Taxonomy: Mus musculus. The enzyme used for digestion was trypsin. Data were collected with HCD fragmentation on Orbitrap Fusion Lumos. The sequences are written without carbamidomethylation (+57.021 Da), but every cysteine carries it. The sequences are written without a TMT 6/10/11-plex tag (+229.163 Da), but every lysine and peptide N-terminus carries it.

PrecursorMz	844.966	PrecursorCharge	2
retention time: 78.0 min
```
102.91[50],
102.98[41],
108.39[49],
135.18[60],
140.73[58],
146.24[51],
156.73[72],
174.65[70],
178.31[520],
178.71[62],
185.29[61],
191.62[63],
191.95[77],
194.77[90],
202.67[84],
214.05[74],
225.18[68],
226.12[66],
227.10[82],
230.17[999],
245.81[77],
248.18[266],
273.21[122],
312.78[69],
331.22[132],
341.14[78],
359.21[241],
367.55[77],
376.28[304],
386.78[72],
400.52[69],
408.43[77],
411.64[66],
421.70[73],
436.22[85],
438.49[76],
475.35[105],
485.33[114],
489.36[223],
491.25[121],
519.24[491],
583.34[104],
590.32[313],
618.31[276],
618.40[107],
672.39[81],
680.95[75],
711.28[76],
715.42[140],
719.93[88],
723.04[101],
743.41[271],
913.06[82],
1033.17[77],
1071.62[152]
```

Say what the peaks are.
376.28 y1
489.36 y2
618.40 y3
1071.62 y7
359.21 b1
519.24 b2
618.31 b3
331.22 a1
491.25 a2
590.32 a3
341.14 internal-PEN
230.17 cleaved tag

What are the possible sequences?
1. ECVPENLELK, probability 0.99

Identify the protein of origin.
Lambda-crystallin homolog (Cryl1, Q99KP3), residues 93 to 102.

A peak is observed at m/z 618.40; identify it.
Peak at m/z 618.40, assigned y3: the last 3 residues (ELK), charge 1+.

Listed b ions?
b1, b2 and b3.

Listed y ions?
y1, y2, y3 and y7.